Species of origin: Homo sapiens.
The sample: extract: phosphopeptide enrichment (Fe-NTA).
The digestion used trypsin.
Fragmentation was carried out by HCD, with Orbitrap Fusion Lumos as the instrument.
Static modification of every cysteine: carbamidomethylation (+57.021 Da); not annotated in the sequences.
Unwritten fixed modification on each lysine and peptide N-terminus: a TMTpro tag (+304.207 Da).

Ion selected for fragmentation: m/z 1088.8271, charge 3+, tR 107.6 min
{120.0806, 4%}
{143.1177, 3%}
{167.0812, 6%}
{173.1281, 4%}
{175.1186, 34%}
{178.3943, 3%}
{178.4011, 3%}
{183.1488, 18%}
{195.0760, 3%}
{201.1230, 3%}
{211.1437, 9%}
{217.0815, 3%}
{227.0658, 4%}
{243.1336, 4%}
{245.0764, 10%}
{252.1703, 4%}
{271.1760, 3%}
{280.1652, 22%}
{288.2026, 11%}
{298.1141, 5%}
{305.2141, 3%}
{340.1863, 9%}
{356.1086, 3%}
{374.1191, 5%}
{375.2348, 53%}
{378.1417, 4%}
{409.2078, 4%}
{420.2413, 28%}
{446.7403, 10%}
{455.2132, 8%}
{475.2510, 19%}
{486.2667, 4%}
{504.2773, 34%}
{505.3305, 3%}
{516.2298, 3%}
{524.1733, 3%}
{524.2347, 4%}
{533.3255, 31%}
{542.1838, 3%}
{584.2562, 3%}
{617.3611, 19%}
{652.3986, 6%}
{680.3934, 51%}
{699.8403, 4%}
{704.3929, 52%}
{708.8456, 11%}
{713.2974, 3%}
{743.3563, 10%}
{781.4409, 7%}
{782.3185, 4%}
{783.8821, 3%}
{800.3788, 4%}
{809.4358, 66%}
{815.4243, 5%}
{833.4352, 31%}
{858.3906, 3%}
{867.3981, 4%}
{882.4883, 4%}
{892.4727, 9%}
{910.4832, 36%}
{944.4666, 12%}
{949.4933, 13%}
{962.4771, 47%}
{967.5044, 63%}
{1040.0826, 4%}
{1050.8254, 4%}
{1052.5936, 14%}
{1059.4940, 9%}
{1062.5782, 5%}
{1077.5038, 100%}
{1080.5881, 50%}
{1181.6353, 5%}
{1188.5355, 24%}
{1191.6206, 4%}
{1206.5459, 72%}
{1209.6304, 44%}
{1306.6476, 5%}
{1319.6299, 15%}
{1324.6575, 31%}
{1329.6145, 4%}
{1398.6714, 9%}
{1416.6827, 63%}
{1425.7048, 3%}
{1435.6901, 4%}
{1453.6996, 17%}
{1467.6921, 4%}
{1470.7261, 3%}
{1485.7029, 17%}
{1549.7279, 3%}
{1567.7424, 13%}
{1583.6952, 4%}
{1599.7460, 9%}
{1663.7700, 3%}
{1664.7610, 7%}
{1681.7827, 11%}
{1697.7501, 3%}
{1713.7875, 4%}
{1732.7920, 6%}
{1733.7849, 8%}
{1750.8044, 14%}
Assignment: DLFETGLEDENNS(ph)PLEDEESLESIR
ID confidence: 0.99
Calculated monoisotopic mass: 3263.4567 Da; Share of listed intensity explained: 90%; Backbone bonds with an ion: 24 of 24; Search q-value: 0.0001; Protein match: Claspin (CLSPN, Q9HAW4); Measured neutral mass: 3263.459 Da; Order taken from the database: none
Peak assignments:
1077.5038 → y9+
1206.5459 → y10+
809.4358 → b4+
1416.6827 → y12+
967.5044 → b6+
375.2348 → y3+
704.3929 → y6+
680.3934 → b3+
1080.5881 → b7+
962.4771 → y8+
1209.6304 → b8+
910.4832 → b5+
175.1186 → y1+
504.2773 → y4+
1324.6575 → b9+
833.4352 → y7+
533.3255 → b2+
420.2413 → b1+
1188.5355 → y10-H2O+
617.3611 → y5+
183.1488 → internal PL-CO
1453.6996 → b10+
1485.7029 → y13-H3PO4+
1319.6299 → y11+
1750.8044 → b13-H3PO4+
1052.5936 → a7+
949.4933 → b6-H2O+
1567.7424 → b11+
944.4666 → y8-H2O+
288.2026 → y2+
708.8456 → y12++
1681.7827 → b12+
743.3563 → y13-H3PO4++
245.0764 → internal ED
340.1863 → internal PLE
1059.4940 → y9-H2O+
892.4727 → b5-H2O+
211.1437 → internal PL
1398.6714 → y12-H2O+
1599.7460 → y14-H3PO4+
455.2132 → internal PLED
781.4409 → a4+
1664.7610 → b12-NH3+
652.3986 → a3+
1062.5782 → b7-H2O+
1181.6353 → a8+
815.4243 → y7-H2O+
1306.6476 → b9-H2O+
374.1191 → internal EDE
699.8403 → y12-H2O++
227.0658 → internal ED-H2O
1713.7875 → y15-H3PO4+
120.0806 → imm F
800.3788 → y14-H3PO4++
378.1417 → internal S(ph)PL
1191.6206 → b8-H2O+
486.2667 → y4-H2O+
1583.6952 → y13+
1435.6901 → b10-H2O+
882.4883 → a5+
243.1336 → internal LE
173.1281 → internal SL-CO
217.0815 → internal ES
505.3305 → a2+
356.1086 → internal EDE-H2O
1425.7048 → a10+
584.2562 → internal PLEDE
713.2974 → internal PLEDEE
1663.7700 → b12-H2O+
1549.7279 → b11-H2O+
201.1230 → internal SL
305.2141 → cleaved tag
271.1760 → y2-NH3+